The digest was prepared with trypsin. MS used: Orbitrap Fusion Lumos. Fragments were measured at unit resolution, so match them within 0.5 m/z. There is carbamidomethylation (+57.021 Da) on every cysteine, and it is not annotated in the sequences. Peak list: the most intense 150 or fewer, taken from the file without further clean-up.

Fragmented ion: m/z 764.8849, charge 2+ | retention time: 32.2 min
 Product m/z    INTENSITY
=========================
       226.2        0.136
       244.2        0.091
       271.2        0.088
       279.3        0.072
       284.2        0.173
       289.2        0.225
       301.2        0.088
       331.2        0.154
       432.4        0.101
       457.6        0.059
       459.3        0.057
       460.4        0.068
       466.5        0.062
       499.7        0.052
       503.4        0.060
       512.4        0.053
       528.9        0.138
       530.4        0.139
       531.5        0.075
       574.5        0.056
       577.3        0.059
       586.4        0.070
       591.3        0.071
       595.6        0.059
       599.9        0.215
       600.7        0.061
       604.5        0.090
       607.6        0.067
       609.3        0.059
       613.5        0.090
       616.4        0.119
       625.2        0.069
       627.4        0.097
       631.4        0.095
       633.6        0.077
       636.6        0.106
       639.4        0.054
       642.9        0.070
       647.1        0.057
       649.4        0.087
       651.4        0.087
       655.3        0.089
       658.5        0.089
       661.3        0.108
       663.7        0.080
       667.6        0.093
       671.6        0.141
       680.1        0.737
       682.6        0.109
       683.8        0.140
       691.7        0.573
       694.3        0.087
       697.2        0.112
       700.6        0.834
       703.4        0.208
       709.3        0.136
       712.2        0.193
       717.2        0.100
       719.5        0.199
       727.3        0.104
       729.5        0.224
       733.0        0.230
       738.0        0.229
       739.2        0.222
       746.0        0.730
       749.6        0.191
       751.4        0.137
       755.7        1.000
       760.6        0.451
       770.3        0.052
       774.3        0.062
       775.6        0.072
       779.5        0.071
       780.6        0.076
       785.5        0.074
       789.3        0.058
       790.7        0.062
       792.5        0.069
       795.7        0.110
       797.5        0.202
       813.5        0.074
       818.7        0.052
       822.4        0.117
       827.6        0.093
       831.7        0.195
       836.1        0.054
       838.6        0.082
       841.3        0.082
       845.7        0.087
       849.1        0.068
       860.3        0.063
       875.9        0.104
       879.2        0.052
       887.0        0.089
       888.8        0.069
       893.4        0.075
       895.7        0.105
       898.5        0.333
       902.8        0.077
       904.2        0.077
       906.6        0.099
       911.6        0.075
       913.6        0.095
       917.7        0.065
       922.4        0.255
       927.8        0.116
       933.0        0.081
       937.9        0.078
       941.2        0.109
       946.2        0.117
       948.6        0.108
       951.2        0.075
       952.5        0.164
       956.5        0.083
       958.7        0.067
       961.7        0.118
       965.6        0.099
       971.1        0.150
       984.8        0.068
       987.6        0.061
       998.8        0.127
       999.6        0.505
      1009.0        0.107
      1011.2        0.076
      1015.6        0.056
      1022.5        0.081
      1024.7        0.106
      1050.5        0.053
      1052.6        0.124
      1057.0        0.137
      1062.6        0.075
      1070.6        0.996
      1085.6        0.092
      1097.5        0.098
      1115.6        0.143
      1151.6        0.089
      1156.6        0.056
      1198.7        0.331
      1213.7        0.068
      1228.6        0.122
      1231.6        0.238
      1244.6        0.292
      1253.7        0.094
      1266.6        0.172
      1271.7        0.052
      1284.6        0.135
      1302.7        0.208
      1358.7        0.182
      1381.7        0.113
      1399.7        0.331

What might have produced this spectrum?
AVCKATTHEVMGPK
Confidence: 0.99
Runners-up: -

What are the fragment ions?
226.2 y_2-H2O; 244.2 y_2; 301.2 y_3; 331.2 b_3; 432.4 y_4; 459.3 b_4; 512.4 b_5-H2O; 530.4 b_5; 599.9 y_11++; 631.4 b_6; 680.1 y_12++; 729.5 y_13++; 755.7 p-H2O++; 779.5 y_7-H2O; 797.5 y_7; 898.5 y_8; 999.6 y_9; 1052.6 y_10-H2O; 1070.6 y_10; 1097.5 b_10; 1198.7 y_11; 1228.6 b_11; 1358.7 y_12